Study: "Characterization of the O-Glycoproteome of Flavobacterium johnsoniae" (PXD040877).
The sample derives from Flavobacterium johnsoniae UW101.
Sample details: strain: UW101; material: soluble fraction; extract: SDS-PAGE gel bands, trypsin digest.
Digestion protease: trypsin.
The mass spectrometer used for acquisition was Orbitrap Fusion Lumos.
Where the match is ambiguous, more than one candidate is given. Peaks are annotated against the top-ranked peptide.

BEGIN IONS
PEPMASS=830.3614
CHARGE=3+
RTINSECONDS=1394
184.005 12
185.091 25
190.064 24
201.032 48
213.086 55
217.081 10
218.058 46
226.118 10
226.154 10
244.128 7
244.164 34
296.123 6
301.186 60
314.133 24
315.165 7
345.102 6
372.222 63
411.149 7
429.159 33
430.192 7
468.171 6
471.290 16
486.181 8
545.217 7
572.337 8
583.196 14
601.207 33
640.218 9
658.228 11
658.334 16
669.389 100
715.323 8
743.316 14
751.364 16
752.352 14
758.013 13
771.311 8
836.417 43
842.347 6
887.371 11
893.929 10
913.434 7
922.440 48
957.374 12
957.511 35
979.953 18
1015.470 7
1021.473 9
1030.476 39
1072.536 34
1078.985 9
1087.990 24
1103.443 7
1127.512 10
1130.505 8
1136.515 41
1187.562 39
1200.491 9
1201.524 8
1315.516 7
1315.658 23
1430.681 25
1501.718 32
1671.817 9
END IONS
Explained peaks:
y2 +PK: 244.164
y3 +G: 301.186
y4 +A: 372.222
y5 +V: 471.290
y6 +T: 572.337
y7 +P: 669.389
y9 +KC[+57.0215]: 957.511
y10 +D: 1072.536
y11 +D: 1187.562
y12 +K: 1315.658
y12++: 658.334
y13 +D: 1430.681
y14 +A: 1501.718
y14++: 751.364
y16 +GI: 1671.817
y16++: 836.417
y17++ +D: 893.929
y18++ +G: 922.440
y19++ +D: 979.953
y20++ +T: 1030.476
y21++ +D: 1087.990
y22++ +P: 1136.515
y22+++: 758.013
b2 +GC[+57.0215]: 218.058
y2-H2O: 226.154
y18-H2O++: 913.434
y20-H2O++: 1021.473
y21-H2O++: 1078.985
y22-H2O++: 1127.512
a2: 190.064
internal-PD-CO: 185.091
internal-PD: 213.086
internal-DT: 217.081
internal-AGP: 226.118
internal-DK: 244.128
internal-PDT-H2O: 296.123
internal-PDT: 314.133
internal-ADK: 315.165
internal-DGDG: 345.102
internal-PDTD: 429.159
internal-ADKD: 430.192
internal-PDTDG: 486.181
internal-PDTDGD: 601.207
Best candidate: GC[+57.0215]PDTDGDGIADKDDKC[+57.0215]PTVAGPK
Match probability: 0.99
Competing matches: n/a
Elemental formula: C100H161N29O41S2; Backbone bonds with an ion: 19 of 23; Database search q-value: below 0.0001; Stretches of unproven order: G1-C2, G9-I10, K16-C17, P23-K24